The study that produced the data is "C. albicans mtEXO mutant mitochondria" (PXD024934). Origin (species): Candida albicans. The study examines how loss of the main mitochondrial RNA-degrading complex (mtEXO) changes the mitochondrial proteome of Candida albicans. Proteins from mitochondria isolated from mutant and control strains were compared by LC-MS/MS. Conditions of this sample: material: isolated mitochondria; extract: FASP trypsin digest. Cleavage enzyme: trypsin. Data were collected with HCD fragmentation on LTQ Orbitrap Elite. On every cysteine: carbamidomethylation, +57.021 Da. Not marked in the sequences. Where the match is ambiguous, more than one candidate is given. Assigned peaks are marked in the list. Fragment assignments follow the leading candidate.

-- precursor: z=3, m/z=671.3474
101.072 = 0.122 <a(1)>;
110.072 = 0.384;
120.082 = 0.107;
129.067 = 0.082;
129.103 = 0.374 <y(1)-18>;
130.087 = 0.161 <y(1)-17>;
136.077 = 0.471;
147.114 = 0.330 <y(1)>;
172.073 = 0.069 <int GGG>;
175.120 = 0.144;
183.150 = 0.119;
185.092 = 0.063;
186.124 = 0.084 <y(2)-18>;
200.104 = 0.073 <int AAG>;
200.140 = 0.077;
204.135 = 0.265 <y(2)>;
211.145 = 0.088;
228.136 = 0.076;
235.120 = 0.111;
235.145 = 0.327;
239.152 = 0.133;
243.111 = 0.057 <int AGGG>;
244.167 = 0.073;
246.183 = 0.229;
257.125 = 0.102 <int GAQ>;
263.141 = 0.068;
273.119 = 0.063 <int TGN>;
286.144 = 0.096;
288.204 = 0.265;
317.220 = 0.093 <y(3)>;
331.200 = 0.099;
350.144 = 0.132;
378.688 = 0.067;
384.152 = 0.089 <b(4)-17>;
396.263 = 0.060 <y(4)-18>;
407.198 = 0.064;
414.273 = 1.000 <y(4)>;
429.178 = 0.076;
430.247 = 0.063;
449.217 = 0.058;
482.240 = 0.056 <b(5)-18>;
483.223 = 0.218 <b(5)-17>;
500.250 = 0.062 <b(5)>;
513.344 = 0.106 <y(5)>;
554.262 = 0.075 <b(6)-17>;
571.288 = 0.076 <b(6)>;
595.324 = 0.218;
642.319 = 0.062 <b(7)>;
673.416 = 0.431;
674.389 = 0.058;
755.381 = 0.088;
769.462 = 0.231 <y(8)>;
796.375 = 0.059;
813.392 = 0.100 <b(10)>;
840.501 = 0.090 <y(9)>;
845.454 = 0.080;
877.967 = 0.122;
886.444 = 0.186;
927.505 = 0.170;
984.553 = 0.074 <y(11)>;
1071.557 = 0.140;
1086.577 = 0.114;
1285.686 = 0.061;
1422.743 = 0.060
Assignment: QTGNVAAGGGAGSGSAGAQVPLGK
P(correct): 99%
Mods: none
Formula: C82H138N28O31
Intensity explained: 44%
Bond coverage: 12 of 23
Source protein: Glycolipid 2-alpha-mannosyltransferase 1 (MNT1, Q00310)
Residues: 50-73